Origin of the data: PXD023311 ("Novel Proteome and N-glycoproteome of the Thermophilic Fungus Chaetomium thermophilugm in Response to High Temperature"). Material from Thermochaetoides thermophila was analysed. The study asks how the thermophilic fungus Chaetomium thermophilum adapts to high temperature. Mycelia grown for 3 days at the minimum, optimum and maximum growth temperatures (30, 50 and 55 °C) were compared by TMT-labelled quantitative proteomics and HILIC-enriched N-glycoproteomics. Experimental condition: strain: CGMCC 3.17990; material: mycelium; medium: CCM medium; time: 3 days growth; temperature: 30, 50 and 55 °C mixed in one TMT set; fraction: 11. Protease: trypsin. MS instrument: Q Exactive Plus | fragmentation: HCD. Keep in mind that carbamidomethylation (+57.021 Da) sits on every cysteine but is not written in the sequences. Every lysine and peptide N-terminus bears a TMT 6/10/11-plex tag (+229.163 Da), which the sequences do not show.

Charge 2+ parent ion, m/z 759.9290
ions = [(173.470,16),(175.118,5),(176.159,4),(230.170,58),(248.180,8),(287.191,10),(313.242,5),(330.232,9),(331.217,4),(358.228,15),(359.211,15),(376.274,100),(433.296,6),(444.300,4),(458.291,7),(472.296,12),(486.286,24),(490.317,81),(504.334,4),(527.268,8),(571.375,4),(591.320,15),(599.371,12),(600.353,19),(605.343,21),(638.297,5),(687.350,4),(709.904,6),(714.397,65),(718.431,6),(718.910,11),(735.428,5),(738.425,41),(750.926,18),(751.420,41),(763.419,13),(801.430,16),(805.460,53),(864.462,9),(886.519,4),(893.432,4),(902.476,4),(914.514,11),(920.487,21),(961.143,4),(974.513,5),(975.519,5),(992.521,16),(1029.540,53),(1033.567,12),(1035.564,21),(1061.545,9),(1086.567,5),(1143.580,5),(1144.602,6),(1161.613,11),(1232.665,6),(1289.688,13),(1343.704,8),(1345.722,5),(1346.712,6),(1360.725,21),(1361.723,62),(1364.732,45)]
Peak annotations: tag ion = 230.170, b1 = 287.191, a2 = 330.232, b2 = 358.228, y1 = 376.274, y2 = 433.296, a3 = 458.291, b3 = 486.286, y3 = 490.317, a4 = 571.375, b4 = 599.371, y4 = 605.343, b5 = 714.397, y5 = 718.431, prec-H2O(2+) = 750.926, prec-NH3(2+) = 751.420, b6 = 801.430, y6 = 805.460, a7 = 886.519, y7-H2O = 902.476, b7 = 914.514, y7 = 920.487, b8 = 1029.540, y8 = 1033.567, b9 = 1086.567, b10 = 1143.580, y9-NH3 = 1144.602, y10 = 1232.665
Peptide matches: {"GAQLDSIN(deam)GGK": "99%"}
Modified residues: deamidation on N8; Matched intensity: 60%; Bond coverage: 10 of 10; Source protein: Putative carbohydrate binding protein (CTHT_0019080, G0S2Z5); Organism: Chaetomium thermophilum; Measured neutral mass: 1517.843 Da